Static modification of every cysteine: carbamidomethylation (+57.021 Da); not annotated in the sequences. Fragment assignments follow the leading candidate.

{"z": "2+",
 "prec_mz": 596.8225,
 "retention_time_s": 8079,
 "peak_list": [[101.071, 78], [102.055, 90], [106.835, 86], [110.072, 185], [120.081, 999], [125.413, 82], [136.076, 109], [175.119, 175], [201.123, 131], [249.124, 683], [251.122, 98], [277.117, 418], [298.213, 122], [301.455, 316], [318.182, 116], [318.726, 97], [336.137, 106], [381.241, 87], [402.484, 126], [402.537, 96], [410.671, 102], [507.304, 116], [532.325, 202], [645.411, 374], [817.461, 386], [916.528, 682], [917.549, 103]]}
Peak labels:
y1 175.119
y4 532.325
y5 645.411
y7 817.461
y8 916.528
b2 277.117
a2 249.124
E immonium 102.055
F immonium 120.081
Call: FEVGDIMLIR (0.99)
Modifications: none; Calculated mass: 1191.6322 Da; Share of listed intensity explained: 65%; Backbone bonds with an ion: 5 of 9; Protein match: Purine nucleoside phosphorylase (PNP, A0A8D2CDT2)

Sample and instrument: Sample species: Sus scrofa domesticus. Digestion was done with trypsin. Instrument: Q Exactive HF, HCD.